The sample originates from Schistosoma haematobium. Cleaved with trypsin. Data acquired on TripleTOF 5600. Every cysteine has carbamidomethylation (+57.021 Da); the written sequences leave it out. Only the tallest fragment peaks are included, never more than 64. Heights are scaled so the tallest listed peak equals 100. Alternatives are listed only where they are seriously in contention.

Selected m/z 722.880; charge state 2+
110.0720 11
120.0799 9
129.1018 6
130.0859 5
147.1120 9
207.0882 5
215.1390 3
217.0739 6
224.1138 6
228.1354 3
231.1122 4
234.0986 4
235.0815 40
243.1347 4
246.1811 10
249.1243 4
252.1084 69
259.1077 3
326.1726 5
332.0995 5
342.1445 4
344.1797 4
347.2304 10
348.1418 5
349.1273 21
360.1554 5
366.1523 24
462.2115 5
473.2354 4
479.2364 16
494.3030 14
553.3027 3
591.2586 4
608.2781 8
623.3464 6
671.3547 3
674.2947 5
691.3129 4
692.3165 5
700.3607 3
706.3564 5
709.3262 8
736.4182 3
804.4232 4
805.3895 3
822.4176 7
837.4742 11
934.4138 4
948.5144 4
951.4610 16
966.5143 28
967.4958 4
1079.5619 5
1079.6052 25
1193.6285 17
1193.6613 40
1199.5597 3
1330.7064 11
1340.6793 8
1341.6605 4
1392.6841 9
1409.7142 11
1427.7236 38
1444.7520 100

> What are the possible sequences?
1) NHNIETLEFTVK	0.99

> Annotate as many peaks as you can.
mz,ion
147.1120,y(1)
246.1811,y(2)
347.2304,y(3)
494.3030,y(4)
623.3464,y(5)
736.4182,y(6)
837.4742,y(7)
966.5143,y(8)
1079.6052,y(9)
1193.6285,y(10)
1330.7064,y(11)
252.1084,b(2)
366.1523,b(3)
479.2364,b(4)
608.2781,b(5)
709.3262,b(6)
822.4176,b(7)
951.4610,b(8)
1199.5597,b(10)
129.1018,y(1)-H2O
130.0859,y(1)-NH3
948.5144,y(8)-H2O
234.0986,b(2)-H2O
235.0815,b(2)-NH3
348.1418,b(3)-H2O
349.1273,b(3)-NH3
462.2115,b(4)-NH3
591.2586,b(5)-NH3
691.3129,b(6)-H2O
805.3895,b(7)-NH3
934.4138,b(8)-NH3
224.1138,a(2)
1444.7520,parent
215.1390,TL internal
228.1354,NI internal
231.1122,FT-H2O internal
243.1347,IE internal
249.1243,FT internal
326.1726,IET-H2O internal
344.1797,IET internal
110.0720,immonium H
120.0799,immonium F

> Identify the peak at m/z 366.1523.
That peak, m/z 366.1523, is b(3): the first 3 residues (NHN), charge 1+.

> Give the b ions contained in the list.
b2, b3, b4, b5, b6, b7, b8 and b10.

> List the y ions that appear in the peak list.
y1, y2, y3, y4, y5, y6, y7, y8, y9, y10 and y11.

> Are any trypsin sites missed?
Zero.